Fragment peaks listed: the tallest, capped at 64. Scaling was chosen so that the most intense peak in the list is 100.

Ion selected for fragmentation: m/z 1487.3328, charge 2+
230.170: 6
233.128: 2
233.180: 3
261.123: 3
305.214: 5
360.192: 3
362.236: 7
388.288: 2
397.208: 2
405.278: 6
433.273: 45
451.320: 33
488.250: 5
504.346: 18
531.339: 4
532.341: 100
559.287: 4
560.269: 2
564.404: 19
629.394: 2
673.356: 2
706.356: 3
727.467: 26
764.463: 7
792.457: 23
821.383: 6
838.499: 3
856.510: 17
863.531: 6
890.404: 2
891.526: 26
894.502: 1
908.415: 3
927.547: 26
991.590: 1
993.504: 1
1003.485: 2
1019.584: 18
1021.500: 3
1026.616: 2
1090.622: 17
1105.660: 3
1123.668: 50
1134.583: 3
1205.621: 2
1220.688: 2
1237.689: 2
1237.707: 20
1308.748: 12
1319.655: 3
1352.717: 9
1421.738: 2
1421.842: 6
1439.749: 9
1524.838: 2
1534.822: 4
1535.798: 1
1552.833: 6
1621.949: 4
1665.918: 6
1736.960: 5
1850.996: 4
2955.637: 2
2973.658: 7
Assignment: (tmtpro)-GAVPYVQAFDSLLANPVAEYLK(tmtpro)
Match confidence: 99%
Modified residues: a TMTpro tag on the N-terminus and a TMTpro tag on K22
Error: +0.1 ppm
Intensity explained: 93%
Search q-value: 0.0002
Measured neutral mass: 2972.651 Da
Order taken from the database: none
Peak assignments: b3 (532.34); y7 (1123.67); b2 (433.27); y1 (451.32); y3 (727.47); b6 (891.53); y5 (927.55); b5 (792.46); y8 (1237.71); y2 (564.40); a3 (504.35); b7 (1019.58); y4 (856.51); b8 (1090.62); y9 (1308.75); b10 (1352.72); b11 (1439.75); p (2973.66); b1 (362.24); a5 (764.46); b13 (1665.92); a6 (863.53); a2 (405.28); y10 (1421.84); b12 (1552.83); b14 (1736.96); int(PYVQ) (488.25); tag ion (305.21); b12-H2O (1534.82); b15 (1851.00); y12 (1621.95); int(PYVQA) (559.29); int(PY) (261.12); y7-H2O (1105.66); int(PYVQAF) (706.36); int(VPY) (360.19); y4-H2O (838.50); int(PVAE) (397.21); b4 (629.39); int(PVAEY) (560.27); b9 (1237.69); y6 (1026.62); a12 (1524.84); int(PVAEYL) (673.36); int(PY-CO) (233.13); b11-H2O (1421.74); a7 (991.59); b12-NH3 (1535.80)

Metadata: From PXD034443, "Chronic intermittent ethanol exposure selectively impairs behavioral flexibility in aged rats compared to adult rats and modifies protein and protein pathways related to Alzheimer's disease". The specimen is from Rattus norvegicus. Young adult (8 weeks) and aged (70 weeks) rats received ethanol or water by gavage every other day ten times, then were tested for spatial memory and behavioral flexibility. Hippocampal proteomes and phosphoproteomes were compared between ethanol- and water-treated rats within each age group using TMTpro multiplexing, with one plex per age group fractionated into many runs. Recorded for this sample: material: hippocampus; time: young adult (8 weeks old at start); tmt mix: ethanol gavage and water gavage rats; fraction: 13. The protease here was trypsin. Instrument used: Q Exactive HF.